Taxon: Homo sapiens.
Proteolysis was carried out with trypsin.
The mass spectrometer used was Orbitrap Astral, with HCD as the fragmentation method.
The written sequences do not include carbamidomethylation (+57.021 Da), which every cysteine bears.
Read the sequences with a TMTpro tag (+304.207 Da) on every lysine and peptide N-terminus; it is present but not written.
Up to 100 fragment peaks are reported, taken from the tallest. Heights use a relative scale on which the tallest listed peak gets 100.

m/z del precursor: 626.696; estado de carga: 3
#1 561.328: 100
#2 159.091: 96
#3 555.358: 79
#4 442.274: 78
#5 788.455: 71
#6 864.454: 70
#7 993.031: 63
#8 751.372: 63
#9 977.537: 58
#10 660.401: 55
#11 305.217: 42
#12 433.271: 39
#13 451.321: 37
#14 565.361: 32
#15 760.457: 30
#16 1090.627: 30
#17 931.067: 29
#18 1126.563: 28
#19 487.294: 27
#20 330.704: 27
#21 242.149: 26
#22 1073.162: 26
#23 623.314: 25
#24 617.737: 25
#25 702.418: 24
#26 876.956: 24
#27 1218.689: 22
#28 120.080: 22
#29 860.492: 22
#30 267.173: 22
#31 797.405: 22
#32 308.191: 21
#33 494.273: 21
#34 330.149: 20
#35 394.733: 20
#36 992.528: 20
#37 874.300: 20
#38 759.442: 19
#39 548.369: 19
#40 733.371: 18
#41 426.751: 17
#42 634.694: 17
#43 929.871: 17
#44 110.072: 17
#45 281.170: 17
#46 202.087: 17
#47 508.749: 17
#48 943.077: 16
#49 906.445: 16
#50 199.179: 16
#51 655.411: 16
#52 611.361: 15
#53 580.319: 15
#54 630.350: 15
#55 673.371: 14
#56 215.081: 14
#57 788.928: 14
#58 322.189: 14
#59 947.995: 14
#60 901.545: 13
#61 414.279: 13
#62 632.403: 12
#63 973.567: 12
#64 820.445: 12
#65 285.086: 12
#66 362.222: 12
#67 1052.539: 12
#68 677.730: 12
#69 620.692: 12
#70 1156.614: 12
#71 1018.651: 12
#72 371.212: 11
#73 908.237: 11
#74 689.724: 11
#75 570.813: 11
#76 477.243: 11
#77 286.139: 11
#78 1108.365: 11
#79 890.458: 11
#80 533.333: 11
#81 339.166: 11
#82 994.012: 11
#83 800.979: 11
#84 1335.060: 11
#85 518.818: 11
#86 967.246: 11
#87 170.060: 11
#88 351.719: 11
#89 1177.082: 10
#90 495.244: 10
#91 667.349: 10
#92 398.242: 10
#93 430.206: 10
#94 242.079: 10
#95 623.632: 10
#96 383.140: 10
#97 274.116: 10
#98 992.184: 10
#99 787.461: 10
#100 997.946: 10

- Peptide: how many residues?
  Residue count: 13.

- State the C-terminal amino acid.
  Residue: arginine (R).

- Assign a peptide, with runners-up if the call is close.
  QQVQILLQEFATR, near certain, 99%

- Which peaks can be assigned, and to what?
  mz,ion
494.27,y4
623.31,y5
751.37,y6
864.45,y7
977.54,y8
1090.63,y9
1218.69,y10
433.27,b1
561.33,b2
660.40,b3
788.46,b4
901.55,b5
477.24,y4-NH3
733.37,y6-H2O
533.33,a2
632.40,a3
760.46,a4
620.69,parent-H2O^3+
120.08,immonium F

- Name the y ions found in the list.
  y4, y5, y6, y7, y8, y9 and y10.